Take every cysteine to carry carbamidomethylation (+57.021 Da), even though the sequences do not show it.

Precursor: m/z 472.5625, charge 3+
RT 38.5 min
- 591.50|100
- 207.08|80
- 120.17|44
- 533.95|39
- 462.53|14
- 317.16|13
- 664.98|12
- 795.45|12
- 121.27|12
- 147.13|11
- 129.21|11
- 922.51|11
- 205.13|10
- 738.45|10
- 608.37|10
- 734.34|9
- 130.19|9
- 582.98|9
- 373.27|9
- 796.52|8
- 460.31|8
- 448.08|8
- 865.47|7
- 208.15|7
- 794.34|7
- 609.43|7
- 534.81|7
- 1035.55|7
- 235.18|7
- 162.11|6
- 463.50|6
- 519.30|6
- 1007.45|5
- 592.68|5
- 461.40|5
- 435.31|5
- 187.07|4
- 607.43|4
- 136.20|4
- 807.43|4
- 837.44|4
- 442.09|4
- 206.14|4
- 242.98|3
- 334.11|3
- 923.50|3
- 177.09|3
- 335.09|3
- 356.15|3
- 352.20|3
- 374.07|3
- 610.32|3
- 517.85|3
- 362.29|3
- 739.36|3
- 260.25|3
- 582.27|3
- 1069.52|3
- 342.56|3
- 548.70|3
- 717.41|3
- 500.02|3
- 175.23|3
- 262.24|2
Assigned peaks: {"y1": 147.13, "y3": 317.16, "y5": 519.30, "y10++": 533.95, "y11++": 591.50, "y12++": 664.98, "b2": 235.18, "b7": 734.34, "y1-H2O": 129.21, "a2": 207.08, "imm. F": 120.17, "imm. Y": 136.20}
Shortlist: {"SFDGRGNYAMGLK": 0.99}
Matched intensity: 54%
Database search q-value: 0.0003
Precursor neutral mass: 1414.666 Da
Residues the ladder does not order: G4-N7, A9-M10, G11-L12

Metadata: The biological material was derived from Methylorubrum extorquens PA1. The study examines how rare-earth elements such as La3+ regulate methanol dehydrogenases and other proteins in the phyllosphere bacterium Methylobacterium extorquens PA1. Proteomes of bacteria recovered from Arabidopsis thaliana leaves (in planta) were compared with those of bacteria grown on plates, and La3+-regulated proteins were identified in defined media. Sample conditions: strain: PA1; material: bacterial cells. Protease: trypsin. Fragment spectra were generated by HCD and measured on Orbitrap Fusion. Low-resolution MS/MS; allow 0.5 m/z on fragment masses.